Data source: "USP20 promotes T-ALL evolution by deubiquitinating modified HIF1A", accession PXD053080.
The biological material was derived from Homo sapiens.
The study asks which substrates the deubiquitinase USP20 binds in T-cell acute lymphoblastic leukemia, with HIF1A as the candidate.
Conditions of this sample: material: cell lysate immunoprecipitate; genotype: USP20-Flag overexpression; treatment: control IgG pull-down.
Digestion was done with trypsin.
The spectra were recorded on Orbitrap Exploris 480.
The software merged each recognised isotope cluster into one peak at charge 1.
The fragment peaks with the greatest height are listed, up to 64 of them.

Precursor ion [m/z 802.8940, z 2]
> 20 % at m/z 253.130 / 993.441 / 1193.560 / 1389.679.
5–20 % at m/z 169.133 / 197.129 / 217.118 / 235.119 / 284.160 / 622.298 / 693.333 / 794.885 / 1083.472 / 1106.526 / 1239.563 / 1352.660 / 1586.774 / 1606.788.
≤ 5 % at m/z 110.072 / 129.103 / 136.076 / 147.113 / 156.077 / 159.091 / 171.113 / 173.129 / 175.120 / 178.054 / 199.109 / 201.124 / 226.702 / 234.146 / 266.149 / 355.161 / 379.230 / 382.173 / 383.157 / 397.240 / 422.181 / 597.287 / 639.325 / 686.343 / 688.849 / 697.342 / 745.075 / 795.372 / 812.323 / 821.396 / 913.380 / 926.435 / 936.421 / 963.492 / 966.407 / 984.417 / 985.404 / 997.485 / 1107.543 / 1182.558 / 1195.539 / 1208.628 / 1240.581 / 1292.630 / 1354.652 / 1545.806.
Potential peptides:
* VEMEDAHTAVVGIPH	99%
Elemental formula: C69H109N19O23S
Intensity explained: 20%
Bonds covered: 8 of 14
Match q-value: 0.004
Source protein: Protein phosphatase 1B (PPM1B, O75688)
Location: 34-48
Protein's organism: Homo sapiens
Measured neutral mass: 1603.773 Da
Peptide ends: one end was not made by the enzyme
Stretches of unproven order: V1-H7
Fragment matches:
y1+	156.077
y2+	253.130
b7+	812.323
b8+	913.380
b9+	984.417
b10+	1083.472
b11+	1182.558
b12+	1239.563
b13+	1352.660
y2-H2O+	235.119
b9-H2O+	966.407
a2+	201.124
imm. H	110.072